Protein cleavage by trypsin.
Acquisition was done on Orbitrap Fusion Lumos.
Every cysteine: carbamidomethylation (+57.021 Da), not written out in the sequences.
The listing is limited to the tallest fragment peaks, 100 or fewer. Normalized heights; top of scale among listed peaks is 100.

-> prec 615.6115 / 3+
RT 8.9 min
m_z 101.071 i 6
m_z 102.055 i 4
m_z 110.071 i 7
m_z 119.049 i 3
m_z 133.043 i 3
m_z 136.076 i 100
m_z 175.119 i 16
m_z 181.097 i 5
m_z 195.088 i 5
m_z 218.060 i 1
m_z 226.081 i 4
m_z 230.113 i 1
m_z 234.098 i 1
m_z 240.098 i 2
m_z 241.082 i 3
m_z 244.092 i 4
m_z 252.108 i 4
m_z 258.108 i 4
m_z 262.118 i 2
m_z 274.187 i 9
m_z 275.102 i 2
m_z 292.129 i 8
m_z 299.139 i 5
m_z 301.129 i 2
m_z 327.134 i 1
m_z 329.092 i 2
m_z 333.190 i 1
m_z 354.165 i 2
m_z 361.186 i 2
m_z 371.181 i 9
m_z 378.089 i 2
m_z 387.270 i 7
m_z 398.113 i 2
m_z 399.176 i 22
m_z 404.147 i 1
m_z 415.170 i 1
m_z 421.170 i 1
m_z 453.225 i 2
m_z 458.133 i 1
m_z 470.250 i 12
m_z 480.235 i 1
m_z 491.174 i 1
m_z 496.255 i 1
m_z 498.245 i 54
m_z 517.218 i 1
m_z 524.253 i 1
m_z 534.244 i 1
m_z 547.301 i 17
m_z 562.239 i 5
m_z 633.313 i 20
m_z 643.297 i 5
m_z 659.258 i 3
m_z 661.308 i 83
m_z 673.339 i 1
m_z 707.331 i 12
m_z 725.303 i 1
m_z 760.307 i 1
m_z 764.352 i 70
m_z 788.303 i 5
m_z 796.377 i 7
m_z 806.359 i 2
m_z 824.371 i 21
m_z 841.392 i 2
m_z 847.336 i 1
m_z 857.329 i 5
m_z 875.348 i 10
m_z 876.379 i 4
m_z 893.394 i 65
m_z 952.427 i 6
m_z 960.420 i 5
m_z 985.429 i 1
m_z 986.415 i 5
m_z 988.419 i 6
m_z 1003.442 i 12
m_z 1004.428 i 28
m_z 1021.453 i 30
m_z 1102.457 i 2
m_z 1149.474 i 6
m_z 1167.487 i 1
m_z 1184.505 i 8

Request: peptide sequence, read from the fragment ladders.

Precursor m/z 615.6115, charge 3+, neutral mass 1843.813 Da.

y series read C-terminus first; origin at water plus a proton (19.018):
y1 175.119: +156.101 = R
y2 274.187: +99.068 = V
y3 387.270: +113.083 = L/I
y4 547.301: +160.031 = C(+57.02)
y5 707.331: +160.030 = C(+57.02)
y6 764.352: +57.021 = G
y7 893.394: +129.042 = E
y8 1021.453: +128.059 = Q
The whole peptide (MH+) lies 823.37 above the last y ion, matching an open gap

b ions read from the N-terminal end; the starting point is a proton (1.007):
b2 195.088: +194.081 = tentatively G + H, order unknown
b3 252.108: +57.020 = G
b4 399.176: +147.068 = F
b5 498.245: +99.069 = V
b6 661.308: +163.063 = Y
b7 824.371: +163.063 = Y
b8 952.427: +128.056 = Q

The steps fix [gap 194.081]GFVYYQEGCCLVR, where a mass stands for residues that they leave open. Any L could be I.

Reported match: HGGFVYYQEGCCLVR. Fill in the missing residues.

The gap of 194.081 is HG, calculated 194.080.
The peptide's calculated mass is 1843.813 Da.

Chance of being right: 0.99
Fragment assignments: 101.071: imm(Q) | 102.055: imm(E) | 110.071: imm(H) | 133.043: imm(C(cam)) | 136.076: imm(Y) | 175.119: y1+ | 195.088: b2+ | 218.060: int(GC) | 230.113: int(QE-CO) | 234.098: b3-H2O+ | 240.098: int(QE-H2O) | 252.108: b3+ | 258.108: int(QE) | 262.118: int(GGF) | 274.187: y2+ | 292.129: int(YQ) | 299.139: int(YY-CO) | 327.134: int(YY) | 354.165: y5++ | 361.186: int(GGFV) | 371.181: a4+ | 378.089: int(GCC) | 387.270: y3+ | 399.176: b4+ | 421.170: int(YQE) | 470.250: a5+ | 480.235: b5-H2O+ | 491.174: int(GCCL) | 498.245: b5+ | 547.301: y4+ | 633.313: a6+ | 643.297: b6-H2O+ | 661.308: b6+ | 707.331: y5+ | 764.352: y6+ | 796.377: a7+ | 806.359: b7-H2O+ | 824.371: b7+ | 893.394: y7+ | 952.427: b8+ | 1003.442: y8-H2O+ | 1004.428: y8-NH3+ | 1021.453: y8+ | 1167.487: y9-NH3+